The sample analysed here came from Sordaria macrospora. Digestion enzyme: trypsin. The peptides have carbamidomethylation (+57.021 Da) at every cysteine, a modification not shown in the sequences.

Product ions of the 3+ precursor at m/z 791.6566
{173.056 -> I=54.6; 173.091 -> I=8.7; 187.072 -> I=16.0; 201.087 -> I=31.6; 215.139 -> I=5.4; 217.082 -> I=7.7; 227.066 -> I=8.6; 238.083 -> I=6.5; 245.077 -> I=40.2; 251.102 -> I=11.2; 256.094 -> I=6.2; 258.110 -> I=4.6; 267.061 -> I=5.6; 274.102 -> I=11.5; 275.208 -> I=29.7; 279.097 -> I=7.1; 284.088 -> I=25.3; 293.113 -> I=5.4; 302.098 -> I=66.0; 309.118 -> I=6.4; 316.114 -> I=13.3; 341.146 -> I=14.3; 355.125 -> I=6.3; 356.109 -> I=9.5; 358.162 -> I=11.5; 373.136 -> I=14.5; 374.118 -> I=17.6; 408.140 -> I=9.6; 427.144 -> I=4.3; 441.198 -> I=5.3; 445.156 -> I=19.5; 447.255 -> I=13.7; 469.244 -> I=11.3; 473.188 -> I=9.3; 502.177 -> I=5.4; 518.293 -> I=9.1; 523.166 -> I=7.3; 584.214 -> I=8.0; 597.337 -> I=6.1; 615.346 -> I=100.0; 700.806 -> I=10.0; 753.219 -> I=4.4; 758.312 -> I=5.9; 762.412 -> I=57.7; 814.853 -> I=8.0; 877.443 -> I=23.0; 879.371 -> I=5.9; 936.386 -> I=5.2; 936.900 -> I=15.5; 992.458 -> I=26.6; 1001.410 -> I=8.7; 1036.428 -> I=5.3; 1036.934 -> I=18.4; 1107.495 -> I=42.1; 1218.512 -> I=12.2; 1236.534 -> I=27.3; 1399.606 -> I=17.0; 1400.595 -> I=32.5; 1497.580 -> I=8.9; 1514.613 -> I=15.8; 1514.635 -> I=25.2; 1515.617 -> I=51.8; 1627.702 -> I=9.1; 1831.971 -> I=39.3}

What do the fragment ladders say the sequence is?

With m/z 791.6566 and charge 3+, the precursor has a neutral mass of 2371.948 Da.

We read the y series from the C-terminus, starting from water plus a proton (19.018):
y2 275.208: +256.190 = a mass that would fit K + K
y4 447.255: +172.047 = tentatively D + G, order unknown
y5 518.293: +71.038 = A
y6 615.346: +97.053 = P
y7 762.412: +147.066 = F
y8 877.443: +115.031 = D
y9 992.458: +115.015 = D
y10 1107.495: +115.037 = D
y11 1236.534: +129.039 = E
y12 1399.606: +163.072 = Y
y13 1514.635: +115.029 = D
y14 1627.702: +113.067 = L/I
From the last y ion to the intact peptide (MH+): 745.25 = an unresolved gap

The b-ion series, read from the N-terminus, with a start of 1.007 (one proton):
b2 173.056: +172.049 = tentatively D + G, order unknown
b3 302.098: +129.042 = E
b4 373.136: +71.038 = A
b5 502.177: +129.041 = E

Joining the ladders at b 502.177 and y 1627.702: 244.08 = tentatively D + E, or M(+15.99) + P, order unknown

The steps fix <gap 172.049>EAE<gap 244.08>LDYEDDDFPA<gap 172.047><gap 256.190>, where a mass stands for residues that they leave open. Read L as L or I.

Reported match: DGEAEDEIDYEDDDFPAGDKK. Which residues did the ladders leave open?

172.049: DG, 172.048 by calculation
244.08: DE, 244.070 by calculation
172.047: GD, 172.048 by calculation
256.190: KK, 256.190 by calculation
Calculated mass 2371.945 Da; observed 2371.948 Da.

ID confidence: 0.99
Ion assignments:
275.208,y2
447.255,y4
518.293,y5
615.346,y6
762.412,y7
877.443,y8
992.458,y9
1107.495,y10
1236.534,y11
1399.606,y12
1514.635,y13
1627.702,y14
936.386,y16 2+
1036.428,y18 2+
173.056,b2
302.098,b3
373.136,b4
502.177,b5
597.337,y6-H2O
1218.512,y11-H2O
1497.580,y13-NH3
284.088,b3-H2O
355.125,b4-H2O
274.102,a3
173.091,EA-CO internal
187.072,GE internal
201.087,EA internal
217.082,ED-CO internal
227.066,ED-H2O internal
245.077,ED internal
251.102,DY-CO internal
258.110,GEA internal
279.097,DY internal
293.113,YE internal
316.114,AED internal
341.146,PAGD internal
356.109,EDE-H2O internal
358.162,DEI internal
374.118,EDE internal
408.140,DYE internal
445.156,EAED internal
473.188,DEID internal
523.166,DYED internal